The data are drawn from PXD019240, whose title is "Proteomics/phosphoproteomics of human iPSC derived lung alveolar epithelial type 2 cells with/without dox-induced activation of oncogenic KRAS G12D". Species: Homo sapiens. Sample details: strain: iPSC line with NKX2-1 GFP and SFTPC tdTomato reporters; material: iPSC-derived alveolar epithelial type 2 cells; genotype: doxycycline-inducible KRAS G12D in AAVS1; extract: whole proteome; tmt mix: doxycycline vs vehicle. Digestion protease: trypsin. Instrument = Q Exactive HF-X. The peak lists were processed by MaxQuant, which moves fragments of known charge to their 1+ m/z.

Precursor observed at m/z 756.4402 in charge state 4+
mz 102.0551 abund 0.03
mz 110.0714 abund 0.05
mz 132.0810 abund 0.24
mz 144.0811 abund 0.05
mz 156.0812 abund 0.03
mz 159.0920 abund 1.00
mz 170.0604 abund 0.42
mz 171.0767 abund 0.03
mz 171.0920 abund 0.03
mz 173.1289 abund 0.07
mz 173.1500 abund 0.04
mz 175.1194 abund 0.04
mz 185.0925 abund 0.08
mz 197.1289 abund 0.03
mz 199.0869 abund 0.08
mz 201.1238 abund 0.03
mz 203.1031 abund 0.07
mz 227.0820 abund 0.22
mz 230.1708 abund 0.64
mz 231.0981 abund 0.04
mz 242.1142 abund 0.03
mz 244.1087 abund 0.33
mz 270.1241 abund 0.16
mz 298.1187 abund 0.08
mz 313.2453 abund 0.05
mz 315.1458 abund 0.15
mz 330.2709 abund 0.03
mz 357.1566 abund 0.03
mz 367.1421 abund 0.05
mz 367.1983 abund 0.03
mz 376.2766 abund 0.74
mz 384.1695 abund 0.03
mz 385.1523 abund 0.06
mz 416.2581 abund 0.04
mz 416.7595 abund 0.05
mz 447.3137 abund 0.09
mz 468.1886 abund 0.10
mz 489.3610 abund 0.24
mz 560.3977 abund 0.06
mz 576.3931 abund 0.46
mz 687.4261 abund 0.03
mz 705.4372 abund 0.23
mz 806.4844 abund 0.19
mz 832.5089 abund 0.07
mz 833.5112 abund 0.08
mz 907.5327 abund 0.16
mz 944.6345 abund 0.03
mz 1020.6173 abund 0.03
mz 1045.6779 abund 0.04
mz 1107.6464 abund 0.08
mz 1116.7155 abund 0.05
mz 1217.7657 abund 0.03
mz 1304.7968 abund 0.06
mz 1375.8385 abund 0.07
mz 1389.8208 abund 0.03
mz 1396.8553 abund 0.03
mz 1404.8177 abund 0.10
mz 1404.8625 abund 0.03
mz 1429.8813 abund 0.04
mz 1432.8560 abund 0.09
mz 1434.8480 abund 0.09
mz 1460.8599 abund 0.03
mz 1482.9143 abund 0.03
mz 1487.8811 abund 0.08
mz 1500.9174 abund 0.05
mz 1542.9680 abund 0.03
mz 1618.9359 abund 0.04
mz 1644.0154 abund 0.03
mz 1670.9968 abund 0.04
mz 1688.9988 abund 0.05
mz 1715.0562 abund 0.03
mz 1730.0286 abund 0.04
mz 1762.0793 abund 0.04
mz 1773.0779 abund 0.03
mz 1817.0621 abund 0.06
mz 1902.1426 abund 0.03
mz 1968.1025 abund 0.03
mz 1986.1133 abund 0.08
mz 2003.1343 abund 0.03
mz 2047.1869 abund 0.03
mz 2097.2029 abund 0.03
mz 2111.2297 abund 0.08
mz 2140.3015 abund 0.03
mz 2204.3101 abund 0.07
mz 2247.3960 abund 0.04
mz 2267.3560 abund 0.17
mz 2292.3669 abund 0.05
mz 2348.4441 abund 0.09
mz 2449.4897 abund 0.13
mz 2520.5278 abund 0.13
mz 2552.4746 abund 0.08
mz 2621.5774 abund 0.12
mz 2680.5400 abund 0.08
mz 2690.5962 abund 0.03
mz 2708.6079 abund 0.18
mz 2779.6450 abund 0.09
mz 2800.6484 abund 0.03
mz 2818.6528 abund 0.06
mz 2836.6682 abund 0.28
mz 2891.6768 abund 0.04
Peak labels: y1+ +K(tmt) at 376.28, y2+ +L at 489.36, y3+ +S at 576.39, y4+ +E at 705.44, y5+ +T at 806.48, y6+ +T at 907.53, y7+ +I at 1020.62, y8+ +S at 1107.65, y11+ +PSI at 1404.82, y12+ +K(tmt) at 1762.08, y14+ +QK(tmt) at 2247.40, y15+ +T at 2348.44, y16+ +T at 2449.49, y17+ +A at 2520.53, y18+ +T at 2621.58, y19+ +S at 2708.61, y20+ +A at 2779.65, y21+ +G at 2836.67, b2+ +WG at 244.11, b3+ +A at 315.15, b11+ at 1618.94, b15+ at 2003.13, y4-H2O+ at 687.43, y19-H2O+ at 2690.60, y21-H2O+ at 2818.65, b4-H2O+ at 384.17, b15-NH3+ at 1986.11, int. SI-CO at 173.13, int. PS at 185.09, int. SI at 201.12, int. TT at 203.10, int. TE at 231.10, int. TQK(tmt)K(tmt) at 944.63, immonium E at 102.06, immonium W at 159.09, tag ion at 230.17
Call: WGASTATTQK(tmt)K(tmt)PSISITTESLK(tmt) [confident, 99%]
Mods: a TMT 6/10/11-plex tag on K10, a TMT 6/10/11-plex tag on K11 and a TMT 6/10/11-plex tag on K22; Molecular formula: C126[13C]12H231N30[15N]3O41; Precursor error: -0.1 ppm; Explained intensity: 60%; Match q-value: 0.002; Source protein: Apoptotic chromatin condensation inducer in the nucleus (ACIN1, Q9UKV3); Residues: 851-872; Organism: Homo sapiens; Precursor neutral mass: 3021.732 Da; Order not fixed by the main ion series: Q9-K10, P12-I14